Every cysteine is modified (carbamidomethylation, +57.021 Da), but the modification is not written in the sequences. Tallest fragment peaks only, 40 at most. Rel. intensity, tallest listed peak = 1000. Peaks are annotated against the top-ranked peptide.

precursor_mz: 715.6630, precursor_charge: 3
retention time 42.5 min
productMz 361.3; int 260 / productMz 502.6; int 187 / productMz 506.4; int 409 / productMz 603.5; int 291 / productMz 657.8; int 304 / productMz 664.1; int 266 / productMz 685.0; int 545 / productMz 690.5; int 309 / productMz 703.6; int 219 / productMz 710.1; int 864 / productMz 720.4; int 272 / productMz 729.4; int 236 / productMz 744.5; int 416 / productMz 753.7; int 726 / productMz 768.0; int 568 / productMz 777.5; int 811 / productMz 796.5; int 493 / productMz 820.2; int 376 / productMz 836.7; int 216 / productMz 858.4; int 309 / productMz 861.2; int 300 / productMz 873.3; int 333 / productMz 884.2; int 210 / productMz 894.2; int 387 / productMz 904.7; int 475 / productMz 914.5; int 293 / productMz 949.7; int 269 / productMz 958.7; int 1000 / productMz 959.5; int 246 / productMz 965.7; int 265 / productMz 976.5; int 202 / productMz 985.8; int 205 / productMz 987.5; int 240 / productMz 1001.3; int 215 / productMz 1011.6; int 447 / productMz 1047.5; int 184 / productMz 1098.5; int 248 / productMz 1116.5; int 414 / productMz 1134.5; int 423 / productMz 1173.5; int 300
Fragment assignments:
* 361.3 = y2 +WR
* 690.5 = y5 +LSE
* 777.5 = y6 +S
* 914.5 = y7 +H
* 1011.6 = y8 +P
* 506.4 = y8^2
* 1098.5 = y9 +S
* 753.7 = y14^2
* 861.2 = y16^2 +SQ
* 904.7 = y17^2 +S
* 603.5 = y17^3
* 976.5 = b10
* 1047.5 = b11 +A
* 1134.5 = b12 +S
* 884.2 = b18-H2O^2
* 657.8 = y18^3 or b19^3
* 685.0 = y13^2 or b14^2
* 985.8 = b19^2 or y18^2
Peptide call: SSYSSQHGAAASPHSLSEWR
ID confidence: 0.99
Mods: none
Calculated mass: 2143.9671 Da
Error: +0.0 ppm
Bond coverage: 10 of 19
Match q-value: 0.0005
Protein match: Membrane-associated phosphatidylinositol transfer protein 1 isoform X1 (PITPNM1, A0ABM5F849)
Location: 330-349
Measured neutral mass: 2143.967 Da
Order not shown by the fragments: S1-Y3, S5-Q6, H7-A10, L16-E18, W19-R20

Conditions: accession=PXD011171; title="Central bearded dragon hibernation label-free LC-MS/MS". Organism: Pogona vitticeps. The enzyme used for digestion was trypsin. The instrument was Orbitrap Fusion Lumos. Fragments were measured at unit resolution, so match them within 0.5 m/z.